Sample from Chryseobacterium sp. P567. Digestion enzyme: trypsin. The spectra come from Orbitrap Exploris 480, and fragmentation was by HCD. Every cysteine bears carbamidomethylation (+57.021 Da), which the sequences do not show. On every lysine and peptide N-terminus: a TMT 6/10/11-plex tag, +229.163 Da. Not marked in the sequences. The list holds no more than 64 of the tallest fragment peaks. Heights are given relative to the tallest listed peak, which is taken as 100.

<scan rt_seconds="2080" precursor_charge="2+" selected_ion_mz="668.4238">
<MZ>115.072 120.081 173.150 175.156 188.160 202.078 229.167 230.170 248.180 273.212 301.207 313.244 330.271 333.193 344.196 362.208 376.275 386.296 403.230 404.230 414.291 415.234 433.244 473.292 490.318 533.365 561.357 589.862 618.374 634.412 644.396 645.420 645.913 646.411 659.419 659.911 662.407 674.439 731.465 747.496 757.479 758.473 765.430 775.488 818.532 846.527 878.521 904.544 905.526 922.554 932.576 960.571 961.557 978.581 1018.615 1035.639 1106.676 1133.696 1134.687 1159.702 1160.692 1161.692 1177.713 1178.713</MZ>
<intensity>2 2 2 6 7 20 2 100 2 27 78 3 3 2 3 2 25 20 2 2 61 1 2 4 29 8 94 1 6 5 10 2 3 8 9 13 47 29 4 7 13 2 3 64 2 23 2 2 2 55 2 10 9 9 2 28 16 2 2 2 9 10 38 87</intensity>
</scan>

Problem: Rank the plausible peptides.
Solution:
#1 AIFTIANK [0.99]

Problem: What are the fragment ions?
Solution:
tag ion 230.170
b3 561.357
b1 301.207
b5 775.488
b2 414.291
y6 922.554
b4 662.407
y4 674.439
y2 490.318
y7 1035.639
a1 273.212
y1 376.275
b6 846.527
a2 386.296
b5-H2O 757.479
prec-NH3^2+ 659.911
b4-H2O 644.396
b7 960.571
prec-H2O^2+ 659.419
a3 533.365
a5 747.496
a4 634.412
y2-NH3 473.292
internal-IFT-H2O 344.196
internal-IFT 362.208
y6-H2O 904.544
y6-NH3 905.526
Imm-F 120.081
y7-NH3 1018.615
a6 818.532
a7 932.576
internal-FTIA 433.244